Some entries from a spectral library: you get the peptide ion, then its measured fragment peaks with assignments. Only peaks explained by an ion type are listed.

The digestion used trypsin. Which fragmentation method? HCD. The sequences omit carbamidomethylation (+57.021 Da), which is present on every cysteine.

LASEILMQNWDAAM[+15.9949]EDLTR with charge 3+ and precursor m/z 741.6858
101.071	6	imm Q
104.053	13	imm M
157.134	40	a2
159.076	9	int. AS
159.092	100	imm W
175.119	31	y1
185.129	44	b2
189.087	8	int. SE-CO
199.071	9	int. SE-H2O
199.181	10	int. IL-CO
215.139	9	int. LT
217.082	35	int. SE
217.137	9	int. LM-CO
227.176	17	int. IL
243.109	19	int. QN
243.134	9	int. EI
245.132	8	int. LM
254.150	12	b3-H2O
259.140	8	y2-NH3
260.107	29	int. MQ
270.108	18	int. ASE-H2O
272.161	12	b3
273.134	13	int. NW-CO
276.167	27	y2
288.119	14	int. ASE
301.130	14	int. NW
302.114	14	int. WD
312.156	14	int. SEI-H2O
330.166	47	int. SEI
358.682	7	y6-CH4SO^2
373.190	9	int. LMQ
373.209	8	a4
374.150	17	int. MQN
383.192	34	b4-H2O
389.251	53	y3
390.681	6	y6^2
401.203	51	b4
416.156	12	int. NWD
443.251	17	int. SEIL
486.294	22	a5
496.277	26	b5-H2O
504.278	48	y4
514.287	41	b5
544.215	9	int. QNWD
599.376	9	a6
609.358	11	b6-H2O
627.371	22	b6
633.320	60	y5
716.358	45	y6-CH4SO
724.317	6	y12-H2O^2
758.409	8	b7
780.356	60	y6
787.394	56	y7-CH4SO
851.392	55	y7
858.430	61	y8-CH4SO
922.430	63	y8
973.459	70	y9-CH4SO
1037.457	71	y9
1159.540	16	y10-CH4SO
1223.539	16	y10
1273.582	10	y11-CH4SO
1337.579	16	y11
Confidence: 0.99

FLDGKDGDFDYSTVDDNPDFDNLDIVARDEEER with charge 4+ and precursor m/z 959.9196
120.081	79	imm F
136.076	98	imm Y
173.129	6	int. TV-CO
175.119	42	y1
201.124	15	int. TV
212.103	6	int. NP
213.088	15	int. PD
233.165	96	a2
251.103	6	int. YS
261.160	66	b2
304.162	34	y2
376.187	6	b3
433.207	8	b4
558.785	22	y9^2
562.249	21	y4
644.972	12	y16^3
729.864	38	y12^2
730.360	58	y12^2 isotope
787.371	23	y13^2
848.383	14	b8
860.910	77	y14^2
918.428	26	y15^2
966.951	100	y16^2
1023.974	35	y17^2
1081.486	35	y18^2
1110.472	59	b10
1116.572	17	y9
1130.492	15	y19-NH3^2
1138.998	48	y19^2
1188.534	26	y20^2
1238.501	7	b22-NH3^2
1273.542	14	b11
1282.579	13	y22^2
1443.626	7	b13-H2O
Confidence: 0.99